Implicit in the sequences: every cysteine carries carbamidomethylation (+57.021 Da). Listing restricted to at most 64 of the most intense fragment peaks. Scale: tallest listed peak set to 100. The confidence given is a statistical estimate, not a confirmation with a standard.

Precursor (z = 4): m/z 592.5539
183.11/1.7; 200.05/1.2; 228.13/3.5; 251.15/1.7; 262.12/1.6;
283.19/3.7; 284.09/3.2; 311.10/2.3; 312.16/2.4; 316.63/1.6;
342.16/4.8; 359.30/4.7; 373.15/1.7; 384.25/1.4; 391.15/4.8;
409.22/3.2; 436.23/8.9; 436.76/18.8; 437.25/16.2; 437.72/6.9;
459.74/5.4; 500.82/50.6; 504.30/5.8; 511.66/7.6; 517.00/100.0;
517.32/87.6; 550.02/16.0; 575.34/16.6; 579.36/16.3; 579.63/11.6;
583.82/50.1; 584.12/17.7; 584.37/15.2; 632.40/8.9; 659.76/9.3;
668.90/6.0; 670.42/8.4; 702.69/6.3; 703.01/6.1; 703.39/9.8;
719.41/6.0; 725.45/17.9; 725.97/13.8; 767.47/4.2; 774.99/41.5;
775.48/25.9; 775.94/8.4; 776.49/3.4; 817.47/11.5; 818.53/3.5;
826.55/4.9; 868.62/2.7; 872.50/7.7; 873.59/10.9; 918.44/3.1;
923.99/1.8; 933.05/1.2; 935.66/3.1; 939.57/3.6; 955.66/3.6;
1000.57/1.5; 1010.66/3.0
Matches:
- GHFPEAGATAKPATLTNAQLEDK (99%)
Mass error: -0.1 ppm; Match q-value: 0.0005; Precursor neutral mass: 2366.186 Da; Residues whose order the peaks leave open: G1-F3, P4-A8, K11-T14, E21-K23
Peaks accounted for: 391.15 is y3, 504.30 is y4, 632.40 is y5, 703.39 is y6, 817.47 is y7, 409.22 is y7(2+), 918.44 is y8, 459.74 is y8(2+), 500.82 is y14(3+), 342.16 is b3, 767.47 is b8, 939.57 is b10, 668.90 is b14(2+), 579.36 is b18(3+), 659.76 is b20(3+) or b14-H2O(2+), 725.45 is b15(2+) or y21(3+), 818.53 is y7 iso1

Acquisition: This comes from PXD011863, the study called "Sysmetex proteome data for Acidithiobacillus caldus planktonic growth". Sample species: Acidithiobacillus caldus. Sample conditions: material: planktonic cells. Cleavage enzyme: trypsin. The instrument in this experiment was LTQ Orbitrap Elite. Fragments were measured at unit resolution, so match them within 0.5 m/z.